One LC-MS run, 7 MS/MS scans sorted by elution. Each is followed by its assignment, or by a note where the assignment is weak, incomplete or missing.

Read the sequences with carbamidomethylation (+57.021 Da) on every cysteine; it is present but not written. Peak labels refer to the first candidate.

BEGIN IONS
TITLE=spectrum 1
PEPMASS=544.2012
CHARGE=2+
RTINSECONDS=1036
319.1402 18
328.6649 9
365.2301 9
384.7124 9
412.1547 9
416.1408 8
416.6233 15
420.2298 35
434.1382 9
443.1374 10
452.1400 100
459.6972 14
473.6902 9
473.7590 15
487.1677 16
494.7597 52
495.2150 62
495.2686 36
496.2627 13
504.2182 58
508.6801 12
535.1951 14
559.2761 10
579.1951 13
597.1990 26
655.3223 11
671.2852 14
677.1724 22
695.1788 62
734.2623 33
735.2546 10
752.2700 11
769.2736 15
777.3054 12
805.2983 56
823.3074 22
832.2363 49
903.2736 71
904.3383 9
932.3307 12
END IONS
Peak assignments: none made
Peptide: not identified
Neutral mass: 1086.388 Da

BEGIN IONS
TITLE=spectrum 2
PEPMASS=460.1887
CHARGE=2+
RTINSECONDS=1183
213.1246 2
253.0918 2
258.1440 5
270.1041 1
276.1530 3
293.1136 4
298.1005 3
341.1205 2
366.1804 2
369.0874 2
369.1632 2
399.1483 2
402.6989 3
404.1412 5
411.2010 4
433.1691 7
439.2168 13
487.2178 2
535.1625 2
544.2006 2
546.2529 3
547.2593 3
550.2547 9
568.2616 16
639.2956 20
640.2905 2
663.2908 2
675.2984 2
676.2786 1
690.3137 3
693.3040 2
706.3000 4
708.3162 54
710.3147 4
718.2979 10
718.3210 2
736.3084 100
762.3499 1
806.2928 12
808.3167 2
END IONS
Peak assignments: y2 +EK 276.1530 | y3 +Y 439.2168 | y4 +E 568.2616 | y5 +A 639.2956 | y6 +S[Phospho] 806.2928 | y2-H2O 258.1440 | y6-H3PO4 708.3162 | b5-H3PO4 546.2529 | b6-H3PO4 675.2984 | a2 253.0918 | parent-H3PO4^2+ 411.2010 | int EY 293.1136
Peptide: LS[Phospho]AEYEK
Estimated confidence: almost certain
Molecular formula: C37H59N8O17P; Monoisotopic mass: 918.3736 Da; Precursor mass error: -11.7 ppm; Matched intensity: 43%; Neutral mass: 918.363 Da; Residues whose order the peaks leave open: E6-K7

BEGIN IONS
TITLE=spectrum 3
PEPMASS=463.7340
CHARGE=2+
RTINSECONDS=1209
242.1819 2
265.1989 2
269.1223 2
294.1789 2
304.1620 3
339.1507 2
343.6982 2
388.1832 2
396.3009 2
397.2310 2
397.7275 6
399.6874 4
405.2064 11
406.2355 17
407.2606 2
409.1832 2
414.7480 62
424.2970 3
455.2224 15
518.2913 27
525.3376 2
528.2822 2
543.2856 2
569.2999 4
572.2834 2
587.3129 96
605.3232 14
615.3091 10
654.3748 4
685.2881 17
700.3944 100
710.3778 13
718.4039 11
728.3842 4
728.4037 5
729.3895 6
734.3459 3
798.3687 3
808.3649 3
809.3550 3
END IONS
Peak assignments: y2 +ER 304.1620 | y3 +T 405.2064 | y4 +I 518.2913 | y5 +S[Phospho] 685.2881 | y6 +I 798.3687 | y6^2+ 399.6874 | b2 +KI 242.1819 | b3 +S[Phospho] 409.1832 | y3-NH3 388.1832 | y5-H3PO4 587.3129 | y6-H3PO4 700.3944 | b4-H3PO4 424.2970 | b5-H3PO4 525.3376 | b6-H3PO4 654.3748 | b6-H2O 734.3459 | parent-H3PO4^2+ 414.7480 | parent-NH3^2+ 455.2224
Peptide: KIS[Phospho]ITER
Estimated confidence: highly likely
Molecular formula: C36H68N11O15P; Monoisotopic mass: 925.4634 Da; Precursor mass error: -10.7 ppm; Matched intensity: 75%; Neutral mass: 925.453 Da; Residues whose order the peaks leave open: E6-R7

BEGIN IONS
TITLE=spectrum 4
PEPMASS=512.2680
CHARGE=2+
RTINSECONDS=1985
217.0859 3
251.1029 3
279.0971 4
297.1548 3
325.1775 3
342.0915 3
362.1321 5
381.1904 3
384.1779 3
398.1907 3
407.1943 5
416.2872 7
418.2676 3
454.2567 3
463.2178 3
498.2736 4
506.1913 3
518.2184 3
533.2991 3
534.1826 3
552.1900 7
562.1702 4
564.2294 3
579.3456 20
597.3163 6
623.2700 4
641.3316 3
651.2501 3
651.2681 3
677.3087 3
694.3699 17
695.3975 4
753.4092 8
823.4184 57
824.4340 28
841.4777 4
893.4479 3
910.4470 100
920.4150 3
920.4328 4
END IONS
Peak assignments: y4 416.2872 | y5 +Y 579.3456 | y6 +D 694.3699 | y7 +E 823.4184 | y8 +S 910.4470 | int DY-CO 251.1029 | int DY 279.0971
Peptide: LSEDYGVLK
Estimated confidence: highly likely
Molecular formula: C46H74N10O16; Monoisotopic mass: 1022.5284 Da; Precursor mass error: -6.8 ppm; Matched intensity: 58%; Neutral mass: 1022.521 Da; Residues whose order the peaks leave open: G6-K9

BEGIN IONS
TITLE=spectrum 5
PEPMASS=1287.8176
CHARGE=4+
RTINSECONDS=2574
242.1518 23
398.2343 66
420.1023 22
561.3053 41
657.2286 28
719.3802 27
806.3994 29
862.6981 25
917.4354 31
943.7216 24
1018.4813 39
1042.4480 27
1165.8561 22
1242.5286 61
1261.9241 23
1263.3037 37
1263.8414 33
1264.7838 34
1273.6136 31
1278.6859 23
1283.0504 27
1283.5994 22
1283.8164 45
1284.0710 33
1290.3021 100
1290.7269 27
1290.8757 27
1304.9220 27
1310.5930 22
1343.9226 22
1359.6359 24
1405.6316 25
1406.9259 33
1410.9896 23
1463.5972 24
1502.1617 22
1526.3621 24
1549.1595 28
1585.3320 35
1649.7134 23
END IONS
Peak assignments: none made
Peptide: none found
Neutral mass: 5147.241 Da

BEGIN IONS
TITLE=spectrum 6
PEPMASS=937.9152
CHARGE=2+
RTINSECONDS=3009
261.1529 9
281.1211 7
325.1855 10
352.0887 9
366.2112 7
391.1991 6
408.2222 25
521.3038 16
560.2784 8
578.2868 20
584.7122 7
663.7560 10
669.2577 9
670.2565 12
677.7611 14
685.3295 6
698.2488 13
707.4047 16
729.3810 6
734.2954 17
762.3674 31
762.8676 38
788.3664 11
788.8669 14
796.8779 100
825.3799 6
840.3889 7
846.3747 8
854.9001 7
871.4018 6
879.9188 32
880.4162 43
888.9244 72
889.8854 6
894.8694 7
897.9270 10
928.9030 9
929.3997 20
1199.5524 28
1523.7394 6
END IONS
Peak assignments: none made
Peptide: no confident match
Neutral mass: 1873.816 Da

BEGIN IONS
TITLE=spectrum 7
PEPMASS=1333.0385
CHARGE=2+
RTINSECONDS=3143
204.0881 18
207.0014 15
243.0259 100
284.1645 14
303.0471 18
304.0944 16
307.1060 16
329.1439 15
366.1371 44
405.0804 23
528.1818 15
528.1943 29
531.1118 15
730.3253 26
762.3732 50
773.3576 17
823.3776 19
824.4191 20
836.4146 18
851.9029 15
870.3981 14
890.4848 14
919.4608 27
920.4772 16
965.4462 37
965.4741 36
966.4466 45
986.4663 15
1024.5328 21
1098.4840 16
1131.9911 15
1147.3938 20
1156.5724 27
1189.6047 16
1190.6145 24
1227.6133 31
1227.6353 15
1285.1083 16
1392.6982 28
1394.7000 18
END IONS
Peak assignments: none made
Peptide: not identified
Neutral mass: 2664.062 Da

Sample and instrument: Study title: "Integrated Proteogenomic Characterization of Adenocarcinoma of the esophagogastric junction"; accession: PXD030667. The sample was prepared from Homo sapiens. The proteins were cleaved with trypsin. Measured on autoflex.